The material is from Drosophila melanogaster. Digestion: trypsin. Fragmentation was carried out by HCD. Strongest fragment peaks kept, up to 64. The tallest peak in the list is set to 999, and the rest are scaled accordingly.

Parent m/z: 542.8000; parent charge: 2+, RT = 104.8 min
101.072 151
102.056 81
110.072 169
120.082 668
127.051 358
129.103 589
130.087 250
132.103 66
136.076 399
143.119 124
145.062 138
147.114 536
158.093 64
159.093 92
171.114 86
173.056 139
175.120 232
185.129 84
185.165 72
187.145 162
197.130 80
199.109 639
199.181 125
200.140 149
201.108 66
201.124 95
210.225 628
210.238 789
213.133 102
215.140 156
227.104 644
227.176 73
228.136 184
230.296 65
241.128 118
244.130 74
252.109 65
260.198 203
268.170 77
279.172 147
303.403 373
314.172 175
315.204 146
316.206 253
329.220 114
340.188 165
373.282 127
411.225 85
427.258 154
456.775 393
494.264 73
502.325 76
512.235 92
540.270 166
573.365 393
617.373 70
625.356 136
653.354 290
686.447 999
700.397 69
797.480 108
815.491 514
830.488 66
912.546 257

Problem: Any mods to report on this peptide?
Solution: No, none to report.

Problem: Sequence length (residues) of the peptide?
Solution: Residues: 10.

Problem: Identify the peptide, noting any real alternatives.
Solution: {"GDPELAELIK": "99%"}

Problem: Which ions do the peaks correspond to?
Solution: y1 (147.11), y2 (260.20), y3 (373.28), y4 (502.33), y5 (573.37), y6 (686.45), y7 (815.49), y8 (912.55), y8^2 (456.78), b2 (173.06), b5 (512.24), y1-H2O (129.10), y1-NH3 (130.09), y7-H2O (797.48), a2 (145.06), int. ELA (314.17), int. PEL (340.19), int. PELA (411.23), int. LAEL (427.26), int. PELAE (540.27), int. PELAEL (653.35), immonium E (102.06)